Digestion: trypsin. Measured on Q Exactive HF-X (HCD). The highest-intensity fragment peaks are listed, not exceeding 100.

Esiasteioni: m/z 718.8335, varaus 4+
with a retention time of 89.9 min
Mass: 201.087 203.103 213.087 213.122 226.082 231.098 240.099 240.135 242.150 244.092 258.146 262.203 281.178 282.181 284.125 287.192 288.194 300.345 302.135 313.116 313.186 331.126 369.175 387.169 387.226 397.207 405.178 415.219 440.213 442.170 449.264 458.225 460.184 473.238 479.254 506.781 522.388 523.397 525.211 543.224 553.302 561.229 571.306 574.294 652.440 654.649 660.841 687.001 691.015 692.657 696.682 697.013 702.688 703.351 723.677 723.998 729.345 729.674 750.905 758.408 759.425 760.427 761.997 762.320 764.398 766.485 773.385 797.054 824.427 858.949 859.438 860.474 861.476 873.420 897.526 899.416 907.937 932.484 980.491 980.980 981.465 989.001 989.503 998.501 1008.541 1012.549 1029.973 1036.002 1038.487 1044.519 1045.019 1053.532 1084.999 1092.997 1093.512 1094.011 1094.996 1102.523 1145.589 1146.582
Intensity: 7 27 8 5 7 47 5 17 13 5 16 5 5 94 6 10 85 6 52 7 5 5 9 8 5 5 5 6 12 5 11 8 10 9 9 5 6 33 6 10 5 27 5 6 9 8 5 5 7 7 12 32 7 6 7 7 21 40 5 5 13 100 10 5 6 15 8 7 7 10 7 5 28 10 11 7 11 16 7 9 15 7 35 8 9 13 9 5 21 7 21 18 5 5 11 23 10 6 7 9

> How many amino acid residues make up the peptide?
A total of 23 residues.

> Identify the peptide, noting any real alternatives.
GVTEAIQNFS[Phospho]FR[Label:13C(6)]S[Phospho]QEDMNEPLK[Label:2H(4)]R[Label:13C(6)] (0.99)

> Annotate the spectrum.
240.135 b3-H2O; 258.146 b3; 262.203 y4++; 369.175 b4-H2O; 440.213 b5-H2O; 449.264 y7++; 458.225 b5; 506.781 y8++; 523.397 y4; 553.302 b6-H2O; 571.306 b6; 652.440 y5; 750.905 y12-H3PO4++; 766.485 y6; 824.427 y13-H3PO4++; 873.420 y13++; 897.526 y7; 907.937 y14-H3PO4++; 981.465 y15-H3PO4++; 1012.549 y8; 1038.487 y16-H3PO4++; 1102.523 y17-H3PO4++

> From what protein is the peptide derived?
CLIP-associating protein 2 (CLASP2, O75122), residues 943 to 965.

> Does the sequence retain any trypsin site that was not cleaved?
Missed sites: 0.

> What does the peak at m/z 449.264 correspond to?
The ion y7++ accounts for m/z 449.264: the last 7 residues (MNEPLKR), charge 2+.